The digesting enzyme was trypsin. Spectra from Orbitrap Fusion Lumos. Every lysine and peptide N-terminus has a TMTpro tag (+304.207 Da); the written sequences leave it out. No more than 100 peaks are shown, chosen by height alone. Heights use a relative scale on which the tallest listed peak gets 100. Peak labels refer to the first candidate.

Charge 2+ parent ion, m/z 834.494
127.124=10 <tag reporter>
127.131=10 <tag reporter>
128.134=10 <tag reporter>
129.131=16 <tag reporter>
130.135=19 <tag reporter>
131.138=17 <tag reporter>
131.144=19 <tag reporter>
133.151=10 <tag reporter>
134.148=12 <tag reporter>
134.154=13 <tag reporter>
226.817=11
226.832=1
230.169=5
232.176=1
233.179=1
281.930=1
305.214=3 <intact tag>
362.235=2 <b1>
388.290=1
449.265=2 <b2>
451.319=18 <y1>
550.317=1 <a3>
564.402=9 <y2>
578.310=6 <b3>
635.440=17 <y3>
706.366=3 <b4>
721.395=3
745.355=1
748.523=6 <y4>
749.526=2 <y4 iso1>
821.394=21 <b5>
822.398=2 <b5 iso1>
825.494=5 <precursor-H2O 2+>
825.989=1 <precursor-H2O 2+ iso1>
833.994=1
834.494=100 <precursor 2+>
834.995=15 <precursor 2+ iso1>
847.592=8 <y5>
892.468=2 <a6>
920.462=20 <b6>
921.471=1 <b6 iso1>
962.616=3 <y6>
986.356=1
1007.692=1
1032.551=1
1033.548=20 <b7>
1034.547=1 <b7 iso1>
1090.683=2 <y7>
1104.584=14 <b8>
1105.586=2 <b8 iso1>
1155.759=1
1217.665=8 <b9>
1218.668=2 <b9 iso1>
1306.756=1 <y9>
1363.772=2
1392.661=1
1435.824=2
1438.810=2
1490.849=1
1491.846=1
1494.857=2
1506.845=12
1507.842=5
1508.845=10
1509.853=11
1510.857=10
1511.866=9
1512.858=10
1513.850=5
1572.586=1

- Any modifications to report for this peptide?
  No, none to report.

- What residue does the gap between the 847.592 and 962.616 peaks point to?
  With a residue mass of 115.027, aspartate (D) matches the gap of 115.024.

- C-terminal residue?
  That is lysine (K).

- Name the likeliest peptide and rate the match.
  GSEQDVIALK (0.99)

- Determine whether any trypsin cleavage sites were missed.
  None were missed.

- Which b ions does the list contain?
  b1, b2, b3, b4, b5, b6, b7, b8 and b9.

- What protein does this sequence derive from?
  ABC transporter ATP-binding protein (ssuB, Q6MJM5), residues 18 to 27.